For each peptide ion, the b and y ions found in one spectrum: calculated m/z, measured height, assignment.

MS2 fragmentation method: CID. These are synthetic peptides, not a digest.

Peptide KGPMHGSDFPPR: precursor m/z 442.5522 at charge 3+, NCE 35
142.092 3 b3++
175.119 78 y1+
185.116 56 y3++
186.124 51 b2+
258.650 55 y4++
272.172 100 y2+
276.142 122 b5++
283.176 20 b3+
304.652 70 b6++
348.168 88 b7++
369.224 438 y3+
388.190 129 y7++
405.682 299 b8++
414.217 147 b4+
456.720 142 y8++
479.216 217 b9++
516.293 391 y4+
522.240 63 y9++
527.742 80 b10++
551.276 178 b5+
570.766 243 y10++
576.269 60 b11++
599.277 999 y11++
608.297 40 b6+
631.320 131 y5+
695.329 20 b7+
718.352 46 y6+
775.373 113 y7+
810.356 14 b8+
912.432 7 y8+
957.425 6 b9+
1043.473 4 y9+

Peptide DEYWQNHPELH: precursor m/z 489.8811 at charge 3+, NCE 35
156.077 21 y1+
245.077 216 b2+
248.132 3 y4++
269.161 15 y2+
316.661 11 y5++
373.683 71 y6++
398.203 4 y3+
437.712 85 y7++
487.194 1 b7++
495.256 21 y4+
530.752 384 y8++
594.219 25 b4+
600.241 13 b9++
612.283 999 y9++
632.315 7 y5+
656.783 15 b10++
676.805 7 y10++
722.278 6 b5+
746.358 6 y6+
836.321 2 b6+
874.417 4 y7+
973.380 1 b7+
1060.496 1 y8+
1070.433 1 b8+
1199.475 1 b9+

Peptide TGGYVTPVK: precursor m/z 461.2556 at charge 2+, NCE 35
147.113 33 y1+
159.076 167 b2+
216.098 125 b3+
222.644 2 y4++
246.181 8 y2+
272.179 7 y5++
343.234 265 y3+
353.710 13 y6++
379.161 406 b4+
382.221 36 y7++
410.732 23 y8++
444.282 612 y4+
478.230 239 b5+
543.350 999 y5+
579.277 78 b6+
676.330 7 b7+
706.413 180 y6+
763.435 592 y7+
775.398 109 b8+
820.456 115 y8+

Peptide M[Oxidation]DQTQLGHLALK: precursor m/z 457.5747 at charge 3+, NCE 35
147.113 70 y1+
166.121 3 y3++
260.197 37 y2+
263.070 173 b2+
291.192 108 y5++
319.703 253 y6++
331.234 52 y3+
376.245 409 y7++
391.128 131 b3+
440.274 411 y8++
444.318 139 y4+
490.798 704 y9++
492.176 86 b4+
520.745 56 b9++
554.827 999 y10++
556.264 296 b10++
581.377 166 y5+
612.341 621 y11++
612.806 621 b11++
620.234 174 b5+
638.398 334 y6+
733.319 30 b6+
751.482 116 y7+
790.340 12 b7+
879.541 8 y8+
927.399 3 b8+
980.589 7 y9+
1111.520 15 b10+

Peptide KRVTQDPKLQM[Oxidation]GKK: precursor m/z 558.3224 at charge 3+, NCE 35
240.136 1 y4++
243.163 1 b4++
275.208 1 y2+
285.203 1 b2+
332.229 3 y3+
360.707 2 y6++
364.706 19 b6++
384.272 2 b3+
413.233 2 b7++
424.755 11 y7++
473.281 999 y8++
477.280 14 b8++
479.265 6 y4+
485.319 1 b4+
530.795 35 y9++
533.822 20 b9++
597.851 6 b10++
607.323 9 y5+
613.378 7 b5+
645.348 2 y11++
671.369 15 b11++
694.882 8 y12++
699.880 7 b12++
720.407 43 y6+
728.405 727 b6+
763.927 108 b13++
772.932 20 y13++
825.458 1 b7+
848.502 2 y7+
945.555 11 y8+
953.553 1 b8+
1066.637 2 b9+

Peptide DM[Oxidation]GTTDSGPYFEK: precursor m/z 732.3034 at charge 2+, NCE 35
263.070 197 b2+
276.155 247 y2+
320.091 74 b3+
370.684 3 y6++
414.200 19 y7++
421.139 242 b4+
423.224 510 y3+
522.186 130 b5+
522.238 130 y9++
572.761 18 y10++
586.287 184 y4+
601.272 101 y11++
637.213 309 b6+
674.790 164 y12++
683.340 373 y5+
724.245 999 b7+
740.361 379 y6+
781.267 93 b8+
827.393 564 y7+
878.320 19 b9+
942.420 442 y8+
1041.383 296 b10+
1043.468 726 y9+
1144.516 101 y10+
1188.451 323 b11+
1201.537 763 y11+
1317.494 218 b12+

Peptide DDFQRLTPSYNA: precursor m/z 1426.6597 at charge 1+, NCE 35
454.193 1 y4+
506.188 2 b4+
551.246 38 y5+
652.294 13 y6+
662.289 27 b5+
765.378 2 y7+
775.373 11 b6+
876.421 20 b7+
921.479 17 y8+
973.474 1 b8+
1049.537 17 y9+
1060.506 9 b9+
1196.606 999 y10+
1223.569 27 b10+
1311.633 560 y11+
1337.612 63 b11+

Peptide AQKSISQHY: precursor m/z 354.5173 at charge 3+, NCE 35
110.071 6 H immonium
164.603 1 b3++
182.081 65 y1+
200.103 141 b2+
208.119 16 b4++
224.103 5 y3++
264.661 59 b5++
267.619 217 y4++
308.177 85 b6++
319.140 42 y2+
324.161 19 y5++
328.198 23 b3+
367.677 3 y6++
372.206 6 b7++
415.230 41 b4+
431.725 999 y7++
440.735 142 b8++
447.199 62 y3+
495.754 257 y8++
528.314 47 b5+
534.231 465 y4+
615.346 1 b6+
647.315 9 y5+
734.347 23 y6+
743.405 4 b7+